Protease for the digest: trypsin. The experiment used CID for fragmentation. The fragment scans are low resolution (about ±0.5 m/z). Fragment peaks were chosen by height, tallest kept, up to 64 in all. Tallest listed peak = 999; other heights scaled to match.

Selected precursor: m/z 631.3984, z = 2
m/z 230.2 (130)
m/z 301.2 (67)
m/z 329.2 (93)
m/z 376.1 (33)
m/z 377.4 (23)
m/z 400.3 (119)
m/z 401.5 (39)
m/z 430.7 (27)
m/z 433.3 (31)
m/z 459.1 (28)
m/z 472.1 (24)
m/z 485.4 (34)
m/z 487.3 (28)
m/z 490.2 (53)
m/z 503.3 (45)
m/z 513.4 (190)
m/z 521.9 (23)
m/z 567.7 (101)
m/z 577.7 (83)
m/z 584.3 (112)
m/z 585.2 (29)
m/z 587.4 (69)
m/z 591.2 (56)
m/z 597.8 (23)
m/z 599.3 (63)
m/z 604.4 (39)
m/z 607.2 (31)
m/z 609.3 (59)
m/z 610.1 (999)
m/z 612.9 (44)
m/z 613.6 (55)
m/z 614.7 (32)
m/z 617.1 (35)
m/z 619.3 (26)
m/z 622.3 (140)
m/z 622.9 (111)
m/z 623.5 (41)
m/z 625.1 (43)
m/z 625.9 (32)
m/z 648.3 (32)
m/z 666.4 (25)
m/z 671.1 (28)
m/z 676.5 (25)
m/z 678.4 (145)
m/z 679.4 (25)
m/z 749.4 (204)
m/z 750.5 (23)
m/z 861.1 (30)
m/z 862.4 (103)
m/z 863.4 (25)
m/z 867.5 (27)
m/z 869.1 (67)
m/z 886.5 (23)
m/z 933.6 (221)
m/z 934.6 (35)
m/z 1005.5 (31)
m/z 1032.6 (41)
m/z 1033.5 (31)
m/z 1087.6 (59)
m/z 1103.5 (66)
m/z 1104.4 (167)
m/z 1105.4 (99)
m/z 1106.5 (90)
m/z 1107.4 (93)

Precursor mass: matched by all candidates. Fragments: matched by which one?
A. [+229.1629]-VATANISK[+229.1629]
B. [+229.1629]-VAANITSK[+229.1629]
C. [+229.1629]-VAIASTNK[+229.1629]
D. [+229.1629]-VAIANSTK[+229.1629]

C. Matches among the b and y ions: 6 for A, 7 for B, 13 for C and 10 for D.

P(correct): 99%
Peak labels:
- y7, 933.6
- y5, 749.4
- b3, 513.4
- y4, 678.4
- p-H2O^2+, 622.3
- b2, 400.3
- b4, 584.3
- y6, 862.4
- b1, 329.2
- a1, 301.2
- y3, 591.2
- y2, 490.2
- y7 iso1, 934.6
- a3, 485.4
- y1, 376.1
- b4 iso1, 585.2
- y6 iso1, 863.4
- y4 iso1, 679.4
- y5 iso1, 750.5
- b7, 886.5